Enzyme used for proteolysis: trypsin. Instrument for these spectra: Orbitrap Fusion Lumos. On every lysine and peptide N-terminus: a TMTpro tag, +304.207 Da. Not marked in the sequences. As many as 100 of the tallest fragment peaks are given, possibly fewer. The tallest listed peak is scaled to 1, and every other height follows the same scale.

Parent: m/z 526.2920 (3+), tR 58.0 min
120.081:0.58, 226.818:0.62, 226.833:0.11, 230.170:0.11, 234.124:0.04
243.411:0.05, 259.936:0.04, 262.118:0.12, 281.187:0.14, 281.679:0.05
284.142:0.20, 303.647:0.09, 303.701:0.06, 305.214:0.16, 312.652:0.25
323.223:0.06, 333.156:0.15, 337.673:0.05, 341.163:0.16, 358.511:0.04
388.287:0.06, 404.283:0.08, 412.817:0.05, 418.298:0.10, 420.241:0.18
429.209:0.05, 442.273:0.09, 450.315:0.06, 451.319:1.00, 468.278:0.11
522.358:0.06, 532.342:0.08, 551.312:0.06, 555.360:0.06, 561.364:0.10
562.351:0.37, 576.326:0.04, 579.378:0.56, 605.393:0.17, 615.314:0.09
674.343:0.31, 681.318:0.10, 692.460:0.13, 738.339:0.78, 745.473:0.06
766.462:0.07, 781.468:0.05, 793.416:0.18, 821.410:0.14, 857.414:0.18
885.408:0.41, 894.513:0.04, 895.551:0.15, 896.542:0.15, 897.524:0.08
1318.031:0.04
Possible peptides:
1. DM(+15.99)GGGFLQK 0.99
Formula: C57[13C]14H115N13[15N]4O20S
Monoisotopic mass: 1575.8576 Da
Cleavages seen: 6 of 8
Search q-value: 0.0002
Observed mass: 1575.854 Da
Peak identities: immonium F = 120.081; int GGF = 262.118; y2-17^2+ = 281.679; whole tag = 305.214; b1 = 420.241; y1 = 451.319; y2-18 = 561.364; y2-17 = 562.351; y2 = 579.378; b5-64 = 674.343; b4 = 681.318; y3 = 692.460; b5 = 738.339; b6-64 = 821.410; a6 = 857.414; b6 = 885.408